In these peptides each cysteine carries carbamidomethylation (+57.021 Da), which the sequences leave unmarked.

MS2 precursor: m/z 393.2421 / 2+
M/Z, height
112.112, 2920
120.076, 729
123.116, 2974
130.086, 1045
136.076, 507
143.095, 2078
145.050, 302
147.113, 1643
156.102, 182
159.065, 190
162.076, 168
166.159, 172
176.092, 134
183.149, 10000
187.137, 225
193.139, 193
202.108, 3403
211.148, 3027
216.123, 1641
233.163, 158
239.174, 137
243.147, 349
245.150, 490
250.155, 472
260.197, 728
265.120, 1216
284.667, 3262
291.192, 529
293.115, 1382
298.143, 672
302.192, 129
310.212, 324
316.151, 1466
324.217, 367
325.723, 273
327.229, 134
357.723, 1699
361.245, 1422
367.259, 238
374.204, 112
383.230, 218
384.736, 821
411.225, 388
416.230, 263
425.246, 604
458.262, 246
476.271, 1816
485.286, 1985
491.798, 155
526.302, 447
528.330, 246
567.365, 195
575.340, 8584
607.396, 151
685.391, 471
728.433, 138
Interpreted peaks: 183.149 [a2]; 575.340 [y5]; 476.271 [y4]; 147.113 [y1]; 316.151 [int VDT]; 361.245 [y3]; 130.086 [y1-NH3]; 260.197 [y2]; 310.212 [b3]; 458.262 [y4-H2O]
Top candidate: (+26.02)-ALVDTLK 80%
Measured neutral mass: 784.470 Da

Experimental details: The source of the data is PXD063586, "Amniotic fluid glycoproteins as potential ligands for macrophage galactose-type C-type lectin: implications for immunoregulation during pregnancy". The material is from Homo sapiens. Sample conditions: material: amniotic fluid. The protease here was trypsin. The peptides were measured on Orbitrap Exploris 480.